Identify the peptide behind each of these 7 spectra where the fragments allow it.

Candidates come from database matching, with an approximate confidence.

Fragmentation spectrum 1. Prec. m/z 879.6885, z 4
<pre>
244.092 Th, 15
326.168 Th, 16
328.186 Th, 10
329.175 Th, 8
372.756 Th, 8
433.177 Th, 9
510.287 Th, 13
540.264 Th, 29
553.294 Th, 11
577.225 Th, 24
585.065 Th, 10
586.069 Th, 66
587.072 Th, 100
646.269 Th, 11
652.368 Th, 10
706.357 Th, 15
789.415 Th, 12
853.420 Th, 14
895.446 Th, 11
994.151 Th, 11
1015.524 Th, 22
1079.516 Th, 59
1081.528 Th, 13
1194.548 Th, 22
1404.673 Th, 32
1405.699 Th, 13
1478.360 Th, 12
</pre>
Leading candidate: SLVDLLPEINVVAGDPYNSDPIDPEFM(+15.99)GVEVR
Certainty: 0.60
Close rivals: something else [0.40]
Neutral mass: 3514.725 Da
Peak labels: y6 = 706.357, y7 = 853.420, y9 = 1079.516, y9++ = 540.264, y10 = 1194.548, y12 = 1404.673, y9-CH4SO = 1015.524, b5-H2O = 510.287, AGD internal = 244.092, DPI internal = 326.168, LVD internal = 328.186, M(+15.99)GVE internal = 433.177, PEINV internal = 553.294, PYNSD internal = 577.225, PEINVV internal = 652.368

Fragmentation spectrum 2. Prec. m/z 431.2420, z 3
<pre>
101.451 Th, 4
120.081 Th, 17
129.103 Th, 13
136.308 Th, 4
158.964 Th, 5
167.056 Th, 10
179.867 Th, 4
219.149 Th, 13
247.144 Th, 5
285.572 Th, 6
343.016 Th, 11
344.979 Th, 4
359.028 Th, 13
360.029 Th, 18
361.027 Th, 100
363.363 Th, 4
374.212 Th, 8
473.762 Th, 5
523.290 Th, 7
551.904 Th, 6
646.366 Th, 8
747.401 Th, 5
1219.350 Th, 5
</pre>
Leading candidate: VFVAGATGQTGKR
Certainty: 0.90
Close rivals: nothing close
Precursor error: -0.2 ppm | Share of listed intensity explained: 25% | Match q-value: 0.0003 | Neutral mass: 1290.704 Da
Peak labels: y7 = 747.401, y7++ = 374.212, y10++ = 473.762, y11++ = 523.290, b2 = 247.144, b7 = 646.366, a2 = 219.149, imm. F = 120.081

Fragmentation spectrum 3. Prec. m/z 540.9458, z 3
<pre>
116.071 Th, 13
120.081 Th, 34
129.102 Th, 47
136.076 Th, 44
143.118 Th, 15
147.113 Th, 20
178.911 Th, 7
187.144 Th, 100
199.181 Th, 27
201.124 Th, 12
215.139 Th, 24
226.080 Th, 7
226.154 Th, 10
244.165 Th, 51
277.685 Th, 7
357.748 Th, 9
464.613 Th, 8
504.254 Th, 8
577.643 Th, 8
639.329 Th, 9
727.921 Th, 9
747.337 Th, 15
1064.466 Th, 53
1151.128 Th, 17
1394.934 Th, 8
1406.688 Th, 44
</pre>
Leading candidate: TLESQETRAFDVPK
Certainty: 0.90
Close rivals: nothing close
Precursor error: +0.0 ppm | Share of listed intensity explained: 56% | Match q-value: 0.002 | Neutral mass: 1619.816 Da
Peak labels: y1 = 147.113, y2 = 244.165, y11++ = 639.329, y12 = 1406.688, b2 = 215.139, y1-H2O = 129.102, y2-H2O = 226.154, a2 = 187.144, imm. F = 120.081

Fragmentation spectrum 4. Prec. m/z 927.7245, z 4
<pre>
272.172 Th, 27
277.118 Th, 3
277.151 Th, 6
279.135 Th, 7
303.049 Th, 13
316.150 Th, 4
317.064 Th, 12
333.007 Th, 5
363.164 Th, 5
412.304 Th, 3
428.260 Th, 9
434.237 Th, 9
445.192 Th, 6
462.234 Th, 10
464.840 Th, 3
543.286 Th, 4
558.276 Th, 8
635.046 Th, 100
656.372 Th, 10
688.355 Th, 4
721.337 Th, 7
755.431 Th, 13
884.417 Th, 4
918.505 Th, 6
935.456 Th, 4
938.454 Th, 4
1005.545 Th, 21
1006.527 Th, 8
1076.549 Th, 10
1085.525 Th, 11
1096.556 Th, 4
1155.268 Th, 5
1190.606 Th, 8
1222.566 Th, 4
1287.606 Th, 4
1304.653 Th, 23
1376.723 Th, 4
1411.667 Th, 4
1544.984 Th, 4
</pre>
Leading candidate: SDIELYLGNAGTAM(+15.99)RPLTAAVTAAGGNASYVLDGVPR
Certainty: 0.90
Close rivals: nothing close
Precursor error: +1.7 ppm | Share of listed intensity explained: 39% | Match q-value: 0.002 | Neutral mass: 3706.869 Da
Peak labels: y2 = 272.172, y4 = 428.260, y5 = 543.286, y6 = 656.372, y7 = 755.431, y8 = 918.505, y9 = 1005.545, y11 = 1190.606, y13 = 1304.653, y14++ = 688.355, b3 = 316.150, b4 = 445.192, b5 = 558.276, b6 = 721.337, b13-H2O = 1287.606

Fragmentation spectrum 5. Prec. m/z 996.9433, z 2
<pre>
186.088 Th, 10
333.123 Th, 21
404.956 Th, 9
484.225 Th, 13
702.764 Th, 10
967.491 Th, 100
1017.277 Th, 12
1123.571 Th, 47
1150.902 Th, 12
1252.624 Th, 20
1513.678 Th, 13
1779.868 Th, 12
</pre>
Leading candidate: GQM(+15.99)FDM(+15.99)QGVGSEGTTFLR
Certainty: 0.90
Close rivals: nothing close
Precursor error: +0.2 ppm | Share of listed intensity explained: 69% | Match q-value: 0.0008 | Neutral mass: 1991.872 Da
Peak labels: y9 = 967.491, y11 = 1123.571, y14 = 1513.678, b2 = 186.088, b3 = 333.123

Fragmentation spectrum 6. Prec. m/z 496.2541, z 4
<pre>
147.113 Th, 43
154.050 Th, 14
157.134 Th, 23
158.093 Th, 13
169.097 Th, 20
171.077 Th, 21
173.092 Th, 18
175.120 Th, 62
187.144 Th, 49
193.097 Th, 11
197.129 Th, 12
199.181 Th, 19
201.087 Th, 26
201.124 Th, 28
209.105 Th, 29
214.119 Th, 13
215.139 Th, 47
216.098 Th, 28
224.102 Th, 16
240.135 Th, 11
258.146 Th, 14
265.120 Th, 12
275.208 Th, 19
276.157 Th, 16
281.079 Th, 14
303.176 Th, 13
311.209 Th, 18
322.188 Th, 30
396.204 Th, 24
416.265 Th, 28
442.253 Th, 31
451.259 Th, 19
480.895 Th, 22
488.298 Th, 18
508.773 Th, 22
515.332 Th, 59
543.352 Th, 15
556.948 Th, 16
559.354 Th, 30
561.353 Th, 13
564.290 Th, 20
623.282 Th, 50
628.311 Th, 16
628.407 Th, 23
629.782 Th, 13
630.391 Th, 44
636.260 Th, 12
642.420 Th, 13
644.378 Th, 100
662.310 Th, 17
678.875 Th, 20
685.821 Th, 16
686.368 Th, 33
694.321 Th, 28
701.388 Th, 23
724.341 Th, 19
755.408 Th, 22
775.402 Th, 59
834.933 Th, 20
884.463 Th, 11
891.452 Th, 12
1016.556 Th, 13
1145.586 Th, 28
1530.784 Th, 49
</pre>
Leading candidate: VNTHASNLEDEKEVLQR
Certainty: 0.99
Close rivals: nothing close
Precursor error: +0.4 ppm | Share of listed intensity explained: 32% | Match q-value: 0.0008 | Neutral mass: 1980.987 Da
Peak labels: y1 = 175.120, y2 = 303.176, y3 = 416.265, y4 = 515.332, y5 = 644.378, y7++ = 451.259, y8 = 1016.556, y8++ = 508.773, y9 = 1145.586, y13 = 1530.784, y16+++ = 628.311, b2 = 214.119, b7 = 724.341, y1-NH3 = 158.093, y7-H2O++ = 442.253, y9-H2O++ = 564.290

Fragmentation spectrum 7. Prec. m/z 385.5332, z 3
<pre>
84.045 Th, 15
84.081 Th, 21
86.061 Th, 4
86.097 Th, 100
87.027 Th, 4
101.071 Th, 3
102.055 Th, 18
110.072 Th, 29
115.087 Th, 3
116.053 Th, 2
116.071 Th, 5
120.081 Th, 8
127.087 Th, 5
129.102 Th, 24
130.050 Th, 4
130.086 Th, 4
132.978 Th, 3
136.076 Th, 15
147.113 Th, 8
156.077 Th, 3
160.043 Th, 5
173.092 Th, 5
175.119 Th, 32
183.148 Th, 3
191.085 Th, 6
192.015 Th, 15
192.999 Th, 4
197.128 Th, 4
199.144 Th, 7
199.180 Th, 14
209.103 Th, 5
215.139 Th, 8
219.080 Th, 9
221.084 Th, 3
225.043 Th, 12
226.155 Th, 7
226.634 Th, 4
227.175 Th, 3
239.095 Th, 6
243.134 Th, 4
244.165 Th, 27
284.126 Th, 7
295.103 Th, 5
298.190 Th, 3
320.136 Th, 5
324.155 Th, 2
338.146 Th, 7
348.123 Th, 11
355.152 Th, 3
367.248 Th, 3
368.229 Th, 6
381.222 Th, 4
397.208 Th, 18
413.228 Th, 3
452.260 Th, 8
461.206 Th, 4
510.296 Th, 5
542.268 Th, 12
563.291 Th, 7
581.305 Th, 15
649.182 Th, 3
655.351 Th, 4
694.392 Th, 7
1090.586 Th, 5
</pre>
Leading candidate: M(+15.99)AEILEAHPK
Certainty: 0.99
Close rivals: nothing close
Precursor error: -2.1 ppm | Share of listed intensity explained: 61% | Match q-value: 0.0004 | Neutral mass: 1153.578 Da
Peak labels: y1 = 147.113, y2 = 244.165, y3 = 381.222, y4 = 452.260, y4++ = 226.634, y5 = 581.305, y6 = 694.392, b2 = 219.080, b3 = 348.123, b4 = 461.206, y1-H2O = 129.102, y1-NH3 = 130.086, y2-H2O = 226.155, y5-H2O = 563.291, b3-CH4SO = 284.126, b4-CH4SO = 397.208, b5-CH4SO = 510.296, a2 = 191.085, EAH-H2O internal = 320.136, EAH internal = 338.146, imm. E-H2O = 84.045, imm. K-NH3 = 84.081, imm. L/I = 86.097, imm. E = 102.055, imm. H = 110.072

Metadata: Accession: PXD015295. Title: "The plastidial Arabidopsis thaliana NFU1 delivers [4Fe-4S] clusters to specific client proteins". The sample analysed here came from Arabidopsis thaliana. Cleavage enzyme: trypsin. Mass spectrometer used: Q Exactive. The peak lists were processed by MaxQuant, which moves fragments of known charge to their 1+ m/z.